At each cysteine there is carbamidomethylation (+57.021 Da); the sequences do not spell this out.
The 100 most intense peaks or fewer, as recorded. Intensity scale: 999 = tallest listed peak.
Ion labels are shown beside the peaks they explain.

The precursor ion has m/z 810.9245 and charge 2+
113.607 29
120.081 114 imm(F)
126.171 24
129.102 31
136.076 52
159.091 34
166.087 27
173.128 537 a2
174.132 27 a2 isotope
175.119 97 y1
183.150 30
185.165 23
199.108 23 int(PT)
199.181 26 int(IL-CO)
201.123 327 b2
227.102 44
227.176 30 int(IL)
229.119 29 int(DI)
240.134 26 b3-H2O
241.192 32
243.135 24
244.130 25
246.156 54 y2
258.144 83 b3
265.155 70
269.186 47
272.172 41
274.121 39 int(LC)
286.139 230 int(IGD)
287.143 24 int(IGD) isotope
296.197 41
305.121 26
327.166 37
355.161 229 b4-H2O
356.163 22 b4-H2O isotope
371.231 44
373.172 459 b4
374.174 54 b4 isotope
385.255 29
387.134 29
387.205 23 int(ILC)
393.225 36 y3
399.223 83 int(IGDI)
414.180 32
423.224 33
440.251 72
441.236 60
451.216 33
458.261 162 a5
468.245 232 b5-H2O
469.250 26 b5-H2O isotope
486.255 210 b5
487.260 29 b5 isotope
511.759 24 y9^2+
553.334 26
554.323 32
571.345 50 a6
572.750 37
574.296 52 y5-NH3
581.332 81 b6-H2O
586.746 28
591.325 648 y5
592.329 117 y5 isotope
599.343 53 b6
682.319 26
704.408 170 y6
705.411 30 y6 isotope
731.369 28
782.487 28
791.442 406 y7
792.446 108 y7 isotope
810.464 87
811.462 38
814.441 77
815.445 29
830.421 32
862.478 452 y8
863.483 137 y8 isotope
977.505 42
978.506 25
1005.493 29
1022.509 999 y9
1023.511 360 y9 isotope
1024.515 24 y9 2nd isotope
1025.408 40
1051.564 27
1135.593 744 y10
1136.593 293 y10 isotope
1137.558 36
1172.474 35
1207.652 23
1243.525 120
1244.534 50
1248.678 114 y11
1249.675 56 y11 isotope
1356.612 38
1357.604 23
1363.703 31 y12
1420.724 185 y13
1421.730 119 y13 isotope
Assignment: SIGDILCASLPTFAR (0.99)
Modifications: only the fixed ones | Precursor mass error: +0.2 ppm | Backbone bonds with an ion: 12 of 14 | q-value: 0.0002 | Protein's organism: Psylliodes chrysocephalus | Measured neutral mass: 1619.834 Da | Residues whose order the peaks leave open: S1-I2, P11-T12

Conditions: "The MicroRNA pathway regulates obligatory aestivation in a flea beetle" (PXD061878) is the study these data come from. Sample species: Psylliodes chrysocephalus. Sample conditions: material: whole body, adult females (pool of 4). Digest: trypsin. Which instrument and fragmentation? Q Exactive and HCD.